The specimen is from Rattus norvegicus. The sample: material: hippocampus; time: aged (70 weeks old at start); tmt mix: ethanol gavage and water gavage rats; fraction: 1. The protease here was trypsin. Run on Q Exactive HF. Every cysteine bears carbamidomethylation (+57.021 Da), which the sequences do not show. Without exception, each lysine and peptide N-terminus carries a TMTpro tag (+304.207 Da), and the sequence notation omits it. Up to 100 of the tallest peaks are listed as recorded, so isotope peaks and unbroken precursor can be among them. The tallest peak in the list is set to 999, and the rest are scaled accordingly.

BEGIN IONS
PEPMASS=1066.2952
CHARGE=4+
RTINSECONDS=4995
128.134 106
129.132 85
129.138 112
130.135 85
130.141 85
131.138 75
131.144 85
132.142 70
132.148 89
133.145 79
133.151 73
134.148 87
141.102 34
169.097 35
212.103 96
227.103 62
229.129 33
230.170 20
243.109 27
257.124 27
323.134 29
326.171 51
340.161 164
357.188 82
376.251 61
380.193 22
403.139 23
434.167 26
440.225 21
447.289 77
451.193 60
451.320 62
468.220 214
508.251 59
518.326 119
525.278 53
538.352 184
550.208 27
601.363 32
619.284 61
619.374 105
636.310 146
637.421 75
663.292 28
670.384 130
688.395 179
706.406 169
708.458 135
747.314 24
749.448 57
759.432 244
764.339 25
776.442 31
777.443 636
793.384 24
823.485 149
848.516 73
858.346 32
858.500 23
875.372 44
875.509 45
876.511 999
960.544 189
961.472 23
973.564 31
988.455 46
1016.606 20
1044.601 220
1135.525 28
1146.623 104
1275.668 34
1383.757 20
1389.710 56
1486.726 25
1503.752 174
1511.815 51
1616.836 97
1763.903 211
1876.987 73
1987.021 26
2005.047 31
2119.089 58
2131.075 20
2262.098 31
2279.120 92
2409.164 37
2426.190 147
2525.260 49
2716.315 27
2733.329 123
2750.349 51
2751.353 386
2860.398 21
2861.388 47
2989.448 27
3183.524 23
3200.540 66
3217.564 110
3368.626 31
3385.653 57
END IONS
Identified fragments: 128.13 (reporter ion); 129.13 (reporter ion); 129.14 (reporter ion); 130.14 (reporter ion); 130.14 (reporter ion); 131.14 (reporter ion); 131.14 (reporter ion); 132.14 (reporter ion); 132.15 (reporter ion); 133.15 (reporter ion); 133.15 (reporter ion); 134.15 (reporter ion); 141.10 (internal PA-CO); 169.10 (internal PA); 212.10 (internal PN); 227.10 (internal PE); 229.13 (internal QQ-CO); 243.11 (internal NQ); 257.12 (internal QQ); 326.17 (internal PEV); 340.16 (internal PNQ); 376.25 (b1); 380.19 (internal PAPN); 403.14 (internal CNQ); 447.29 (b2); 451.32 (y1); 468.22 (internal PNQQ); 508.25 (internal PAPNQ); 518.33 (b3); 538.35 (y2); 550.21 (internal FCNQ); 601.36 (b4-H2O); 619.37 (b4); 636.31 (internal PAPNQQ); 637.42 (y3); 688.40 (b5-H2O); 706.41 (b5); 708.46 (y4); 747.31 (internal PEVFCN); 749.45 (a6); 759.43 (b6-H2O); 777.44 (b6); 823.49 (y5); 848.52 (a7); 858.50 (b7-H2O); 876.51 (b7); 960.54 (y6); 973.56 (b8); 1016.61 (a9); 1044.60 (b9); 1146.62 (y7); 1275.67 (y8); 1383.76 (b12); 1389.71 (y9); 1486.73 (y10-NH3); 1503.75 (y10); 1511.82 (b13); 1616.84 (y11); 1763.90 (y12); 1876.99 (y13); 1987.02 (y14-H2O); 2005.05 (y14); 2119.09 (y15); 2262.10 (y16-NH3); 2279.12 (y16); 2409.16 (y17-NH3); 2426.19 (y17); 2525.26 (y18); 2733.33 (y20-H2O); 2751.35 (y20); 2861.39 (y21-H2O); 2989.45 (y22-H2O); 3200.54 (y24-H2O); 3368.63 (y26-H2O)
Peptide call: AAATSAVPAPNQQPEVFCNQIFINNEWHDAVSK, 0.99
Modified residues: only the fixed ones
Calculated mass: 4261.1512 Da
Precursor error: +0.1 ppm
Cleavages seen: 29 of 32
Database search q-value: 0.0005
Source protein: Aldehyde dehydrogenase, mitochondrial (Aldh2, P11884)
Species: Rattus norvegicus
Cleavage: one end was not made by the enzyme
Residues whose order the peaks leave open: P10-Q12, P14-E15